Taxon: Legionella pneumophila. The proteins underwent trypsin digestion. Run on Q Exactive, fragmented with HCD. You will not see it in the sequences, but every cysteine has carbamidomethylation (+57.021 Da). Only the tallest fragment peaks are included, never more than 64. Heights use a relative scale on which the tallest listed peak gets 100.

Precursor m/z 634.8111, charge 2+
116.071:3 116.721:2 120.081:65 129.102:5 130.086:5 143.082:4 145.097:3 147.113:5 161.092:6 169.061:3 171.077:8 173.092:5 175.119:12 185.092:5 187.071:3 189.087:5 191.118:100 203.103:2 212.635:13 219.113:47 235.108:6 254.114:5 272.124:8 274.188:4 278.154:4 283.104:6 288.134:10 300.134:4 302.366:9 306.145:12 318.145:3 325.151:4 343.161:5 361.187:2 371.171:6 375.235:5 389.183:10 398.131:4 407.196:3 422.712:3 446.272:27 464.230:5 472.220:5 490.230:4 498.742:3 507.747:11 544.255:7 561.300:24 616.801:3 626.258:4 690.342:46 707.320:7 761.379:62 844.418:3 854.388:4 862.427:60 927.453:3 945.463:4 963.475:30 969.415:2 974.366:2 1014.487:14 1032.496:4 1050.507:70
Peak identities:
175.12: y(1)
274.19: y(2)
375.24: y(3)
446.27: y(4)
561.30: y(5)
690.34: y(6)
761.38: y(7)
862.43: y(8)
963.48: y(9)
1050.51: y(10)
219.11: b(2)
306.15: b(3)
407.20: b(4)
844.42: y(8)-H2O
422.71: y(8)-H2O++
945.46: y(9)-H2O
1032.50: y(10)-H2O
288.13: b(3)-H2O
389.18: b(4)-H2O
490.23: b(5)-H2O
191.12: a(2)
278.15: a(3)
145.10: int. TA-CO
161.09: int. ST-CO
171.08: int. ST-H2O
173.09: int. TA
185.09: int. TT-H2O
187.07: int. DA
189.09: int. ST
203.10: int. TT
235.11: int. FS
120.08: imm F
Match: AFSTTAEDATVR
ID confidence: confident, 99%
Modifications: none
Molecular formula: C53H85N15O21
Cleavages seen: 10 of 11
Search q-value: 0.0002
Residues whose order the peaks leave open: A1-F2